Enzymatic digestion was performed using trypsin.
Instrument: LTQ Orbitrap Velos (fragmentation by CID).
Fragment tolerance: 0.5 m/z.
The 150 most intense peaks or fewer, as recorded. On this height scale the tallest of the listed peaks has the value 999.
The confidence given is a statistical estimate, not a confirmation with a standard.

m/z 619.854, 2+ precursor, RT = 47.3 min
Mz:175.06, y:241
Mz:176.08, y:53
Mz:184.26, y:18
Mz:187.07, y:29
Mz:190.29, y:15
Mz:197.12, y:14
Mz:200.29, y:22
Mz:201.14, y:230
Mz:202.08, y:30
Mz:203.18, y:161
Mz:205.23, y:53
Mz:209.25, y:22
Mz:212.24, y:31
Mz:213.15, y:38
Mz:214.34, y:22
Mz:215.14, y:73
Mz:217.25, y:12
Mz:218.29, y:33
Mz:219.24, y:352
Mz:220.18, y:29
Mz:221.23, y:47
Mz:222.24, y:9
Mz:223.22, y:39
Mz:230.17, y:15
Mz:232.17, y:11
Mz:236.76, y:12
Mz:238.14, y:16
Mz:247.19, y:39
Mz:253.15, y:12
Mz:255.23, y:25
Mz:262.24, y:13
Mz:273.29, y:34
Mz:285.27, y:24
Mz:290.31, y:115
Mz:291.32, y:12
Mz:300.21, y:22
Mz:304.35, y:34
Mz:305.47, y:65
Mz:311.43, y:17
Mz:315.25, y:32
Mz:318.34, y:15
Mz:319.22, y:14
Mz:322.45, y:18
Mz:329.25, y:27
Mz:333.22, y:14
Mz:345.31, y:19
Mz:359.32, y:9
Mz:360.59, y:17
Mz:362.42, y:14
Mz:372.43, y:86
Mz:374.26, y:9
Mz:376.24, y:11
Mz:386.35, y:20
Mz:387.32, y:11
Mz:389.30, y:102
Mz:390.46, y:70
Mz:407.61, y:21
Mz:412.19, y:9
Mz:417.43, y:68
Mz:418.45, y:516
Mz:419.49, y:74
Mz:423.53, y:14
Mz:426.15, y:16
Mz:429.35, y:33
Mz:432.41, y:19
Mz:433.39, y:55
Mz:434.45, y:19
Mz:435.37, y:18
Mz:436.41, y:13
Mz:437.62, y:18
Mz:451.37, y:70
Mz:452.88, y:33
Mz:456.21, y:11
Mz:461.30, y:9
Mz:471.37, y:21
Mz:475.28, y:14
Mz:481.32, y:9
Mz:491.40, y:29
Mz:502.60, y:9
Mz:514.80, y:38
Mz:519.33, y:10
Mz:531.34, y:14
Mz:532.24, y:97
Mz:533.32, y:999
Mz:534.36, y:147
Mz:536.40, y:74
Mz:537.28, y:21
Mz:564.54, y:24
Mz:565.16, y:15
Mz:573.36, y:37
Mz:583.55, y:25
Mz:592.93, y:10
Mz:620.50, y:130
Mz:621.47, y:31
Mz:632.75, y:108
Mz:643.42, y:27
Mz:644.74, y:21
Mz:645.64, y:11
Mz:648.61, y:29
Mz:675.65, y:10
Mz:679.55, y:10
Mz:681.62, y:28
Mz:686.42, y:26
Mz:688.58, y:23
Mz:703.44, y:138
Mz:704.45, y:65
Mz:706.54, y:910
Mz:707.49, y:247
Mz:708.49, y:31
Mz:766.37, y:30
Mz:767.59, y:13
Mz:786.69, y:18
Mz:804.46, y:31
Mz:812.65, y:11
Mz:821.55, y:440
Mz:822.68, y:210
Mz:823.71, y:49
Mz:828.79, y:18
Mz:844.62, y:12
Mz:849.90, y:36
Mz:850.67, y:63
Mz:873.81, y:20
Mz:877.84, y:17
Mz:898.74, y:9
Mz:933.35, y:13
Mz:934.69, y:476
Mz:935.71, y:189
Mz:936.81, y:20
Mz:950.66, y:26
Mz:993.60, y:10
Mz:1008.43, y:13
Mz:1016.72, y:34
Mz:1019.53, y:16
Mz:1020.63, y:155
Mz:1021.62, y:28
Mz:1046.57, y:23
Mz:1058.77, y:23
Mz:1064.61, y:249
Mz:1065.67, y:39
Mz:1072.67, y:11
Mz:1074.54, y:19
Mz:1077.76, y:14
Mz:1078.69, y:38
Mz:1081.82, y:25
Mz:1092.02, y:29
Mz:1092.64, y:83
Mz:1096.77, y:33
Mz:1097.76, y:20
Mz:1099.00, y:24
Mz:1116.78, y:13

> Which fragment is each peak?
175.06 (y1), 290.31 (y2), 389.30 (y3), 536.40 (y4), 706.54 (y6), 821.55 (y7), 418.45 (b1), 533.32 (b2), 632.75 (b3), 703.44 (b4), 850.67 (b5), 1064.61 (b7), 273.29 (y2-NH3), 372.43 (y3-NH3), 688.58 (y6-H2O), 804.46 (y7-NH3), 419.49 (b1 13C), 534.36 (b2 13C), 537.28 (y4 13C), 704.45 (b4 13C), 707.49 (y6 13C), 822.68 (y7 13C), 1065.67 (b7 13C)

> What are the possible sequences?
[+304.2054]-IDVAFVDR
How sure: 99%

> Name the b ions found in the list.
b1, b2, b3, b4, b5 and b7.

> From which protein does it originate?
Pachytene checkpoint protein 2 homolog (Trip13, Q5XHZ9, Rattus norvegicus), residues 305 to 312.

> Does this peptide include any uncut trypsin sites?
Zero missed sites.

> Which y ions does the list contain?
y1, y2, y3, y4, y6 and y7.